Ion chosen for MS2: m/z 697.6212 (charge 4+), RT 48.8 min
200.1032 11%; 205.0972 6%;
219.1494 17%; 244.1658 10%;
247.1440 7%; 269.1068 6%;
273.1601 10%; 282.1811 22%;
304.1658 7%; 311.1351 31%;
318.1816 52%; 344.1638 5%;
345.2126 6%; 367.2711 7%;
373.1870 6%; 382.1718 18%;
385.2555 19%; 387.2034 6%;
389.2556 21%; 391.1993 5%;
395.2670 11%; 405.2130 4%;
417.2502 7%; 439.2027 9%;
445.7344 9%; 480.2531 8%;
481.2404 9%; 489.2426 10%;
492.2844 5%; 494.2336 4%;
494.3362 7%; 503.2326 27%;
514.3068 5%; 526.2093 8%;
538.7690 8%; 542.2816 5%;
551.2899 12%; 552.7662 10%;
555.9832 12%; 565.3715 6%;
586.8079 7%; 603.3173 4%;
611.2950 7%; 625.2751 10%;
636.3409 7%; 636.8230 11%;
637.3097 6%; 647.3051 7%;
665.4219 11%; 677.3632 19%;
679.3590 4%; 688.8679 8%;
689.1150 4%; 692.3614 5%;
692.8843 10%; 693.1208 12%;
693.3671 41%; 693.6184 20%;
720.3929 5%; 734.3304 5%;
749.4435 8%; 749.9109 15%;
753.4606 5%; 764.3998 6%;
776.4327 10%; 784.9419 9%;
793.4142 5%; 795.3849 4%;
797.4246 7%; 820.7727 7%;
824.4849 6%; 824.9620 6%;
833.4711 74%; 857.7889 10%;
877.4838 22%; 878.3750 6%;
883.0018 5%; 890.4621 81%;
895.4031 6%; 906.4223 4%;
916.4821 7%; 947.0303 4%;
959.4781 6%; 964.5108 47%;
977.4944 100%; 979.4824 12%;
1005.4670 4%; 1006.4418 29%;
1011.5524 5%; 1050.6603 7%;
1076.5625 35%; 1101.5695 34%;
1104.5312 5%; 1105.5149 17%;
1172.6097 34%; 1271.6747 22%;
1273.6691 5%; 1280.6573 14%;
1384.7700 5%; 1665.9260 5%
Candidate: QAQAVMHEQVPALIVAHSTVYEPIR (99%)
PTMs: none; Calculated mass: 2786.4538 Da; Error: +0.7 ppm; Protein: ABC transporter substrate-binding protein (GPY51_08030, A0A6L9JHH2); Residues: 489-513; Taxon: Photorhabdus laumondii; Measured neutral mass: 2786.456 Da
Explained peaks: 833.4711 is y15++; 964.5108 is y8; 693.3671 is precursor-NH3++++; 1172.6097 is y10; 1101.5695 is y9; 311.1351 is b3-NH3; 1006.4418 is b9-NH3; 503.2326 is b9-H2O++; 1271.6747 is y11; 877.4838 is y7; 282.1811 is int(PAL); 693.6184 is precursor-NH3++++ M+1; 677.3632 is y5; 385.2555 is y3; 382.1718 is b4-NH3; 1105.5149 is b10-NH3; 551.2899 is y9++; 555.9832 is y15+++; 693.1208 is precursor-H2O++++; 200.1032 is b2; 395.2670 is int(PALI); 776.4327 is y6; 552.7662 is b10-H2O++; 489.2426 is int(VYEP); 692.8843 is y12++; 784.9419 is y14++; 439.2027 is b8-H2O++; 481.2404 is b5-NH3; 480.2531 is b5-H2O; 526.2093 is int(MHEQ); 820.7727 is y22+++; 636.3409 is y11++; 611.2950 is b6-H2O; 494.3362 is int(PALIV); 586.8079 is y10++; 895.4031 is b8; 878.3750 is b8-NH3; 565.3715 is int(PALIVA); 637.3097 is b12-NH3++; 824.9620 is y15-NH3++; 269.1068 is int(MH); 883.0018 is y16++; 1104.5312 is b10-H2O; 1384.7700 is y12; 1011.5524 is y18++; 720.3929 is y19+++; 542.2816 is y9-H2O++; 1665.9260 is y15; 494.2336 is int(HEQV); 947.0303 is y17++; 1005.4670 is b9-H2O

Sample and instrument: Taxonomy: Photorhabdus laumondii. The study examines how the Hfq-dependent small RNA ArcZ controls specialized metabolite production in entomopathogenic bacteria by base-pairing with the mRNA of the repressor HexA. Label-free proteomics of bacterial cell pellets was used alongside transcriptomics to describe the regulon. Protein digestion was performed with trypsin. Source instrument: Q Exactive.